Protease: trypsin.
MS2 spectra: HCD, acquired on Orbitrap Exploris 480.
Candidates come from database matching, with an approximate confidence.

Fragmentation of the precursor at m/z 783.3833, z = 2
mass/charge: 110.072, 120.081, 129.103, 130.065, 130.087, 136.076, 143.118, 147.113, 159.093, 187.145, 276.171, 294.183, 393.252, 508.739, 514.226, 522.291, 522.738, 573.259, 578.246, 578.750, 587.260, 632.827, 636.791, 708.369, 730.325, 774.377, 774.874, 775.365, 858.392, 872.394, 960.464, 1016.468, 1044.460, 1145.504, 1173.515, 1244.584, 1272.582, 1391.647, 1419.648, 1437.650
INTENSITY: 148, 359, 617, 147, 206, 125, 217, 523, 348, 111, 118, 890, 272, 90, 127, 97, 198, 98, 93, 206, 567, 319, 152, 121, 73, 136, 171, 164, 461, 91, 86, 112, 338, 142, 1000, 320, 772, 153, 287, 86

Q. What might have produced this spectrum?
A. WDRNTGQWEVFK - high

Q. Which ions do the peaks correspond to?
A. {"immonium F": 120.081, "y1-H2O": 129.103, "y1-NH3": 130.087, "y1": 147.113, "immonium W": 159.093, "y2-H2O": 276.171, "y2": 294.183, "y3": 393.252, "b8-NH3^2+": 514.226, "y4": 522.291, "b8^2+": 522.738, "b9-H2O^2+": 578.246, "b9-NH3^2+": 578.750, "b9^2+": 587.260, "y10^2+": 632.827, "b10^2+": 636.791, "y5": 708.369, "b6": 730.325, "p-H2O^2+": 774.377, "p-NH3^2+": 774.874, "b7": 858.392, "a8": 1016.468, "b8": 1044.460, "b9": 1173.515, "a10": 1244.584, "b10": 1272.582, "a11": 1391.647, "b11": 1419.648}

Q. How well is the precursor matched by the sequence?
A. The calculated value is m/z 783.3784, and the resulting error is +6.2 ppm.

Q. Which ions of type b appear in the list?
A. b6, b7, b8, b9, b10 and b11.

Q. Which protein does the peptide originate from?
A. Adenylylsulfate reductase subunit A (SAMN02745218_02689, A0A1M5D0T3, Desulfofundulus australicus), residues 608 to 619; number of other genes with the same peptide: 1.